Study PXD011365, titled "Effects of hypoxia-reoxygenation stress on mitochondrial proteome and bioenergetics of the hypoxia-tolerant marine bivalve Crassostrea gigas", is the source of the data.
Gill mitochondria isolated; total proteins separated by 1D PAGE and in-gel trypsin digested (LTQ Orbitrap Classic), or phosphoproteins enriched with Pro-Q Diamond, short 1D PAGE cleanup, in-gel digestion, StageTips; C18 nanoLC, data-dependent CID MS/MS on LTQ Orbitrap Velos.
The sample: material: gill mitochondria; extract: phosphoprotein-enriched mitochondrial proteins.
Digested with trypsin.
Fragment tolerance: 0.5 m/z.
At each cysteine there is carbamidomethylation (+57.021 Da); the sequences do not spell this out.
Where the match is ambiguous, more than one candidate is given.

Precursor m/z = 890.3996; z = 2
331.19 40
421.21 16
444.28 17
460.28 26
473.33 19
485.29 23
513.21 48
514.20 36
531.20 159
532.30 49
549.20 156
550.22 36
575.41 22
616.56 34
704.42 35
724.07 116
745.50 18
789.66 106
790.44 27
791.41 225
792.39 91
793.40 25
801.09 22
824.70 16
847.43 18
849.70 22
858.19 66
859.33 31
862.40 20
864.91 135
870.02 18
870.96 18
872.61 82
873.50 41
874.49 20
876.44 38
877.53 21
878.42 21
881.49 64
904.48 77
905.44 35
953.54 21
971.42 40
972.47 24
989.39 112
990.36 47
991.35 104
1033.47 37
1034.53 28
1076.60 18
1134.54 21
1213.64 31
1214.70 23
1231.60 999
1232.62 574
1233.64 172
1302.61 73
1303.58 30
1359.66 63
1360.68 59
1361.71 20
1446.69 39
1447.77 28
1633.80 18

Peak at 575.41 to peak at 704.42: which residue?
Between the peaks lies a gap of 129.01, matching glutamate (E), for which the residue mass is 129.04.

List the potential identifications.
DSMSGAPTEISEDELAK - very strong

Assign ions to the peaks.
331.19 y3 | 460.28 y4 | 575.41 y5 | 704.42 y6 | 791.41 y7 | 904.48 y8 | 1033.47 y9 | 1134.54 y10 | 1231.60 y11 | 1359.66 y13 | 1446.69 y14 | 724.07 y14++ | 789.66 y15++ | 421.21 b4 | 549.20 b6 | 876.44 b9 | 989.39 b10 | 1213.64 y11-H2O | 531.20 b6-H2O | 971.42 b10-H2O | 881.49 precursor-H2O++ | 532.30 b6-H2O M+1 | 550.22 b6 M+1 | 792.39 y7 M+1 | 877.53 b9 M+1 | 905.44 y8 M+1 | 972.47 b10-H2O M+1 | 990.36 b10 M+1 | 1034.53 y9 M+1 | 1214.70 y11-H2O M+1 | 1232.62 y11 M+1 | 1360.68 y13 M+1 | 1447.77 y14 M+1

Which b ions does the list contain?
b4, b6, b9 and b10.

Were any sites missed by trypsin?
No missed sites.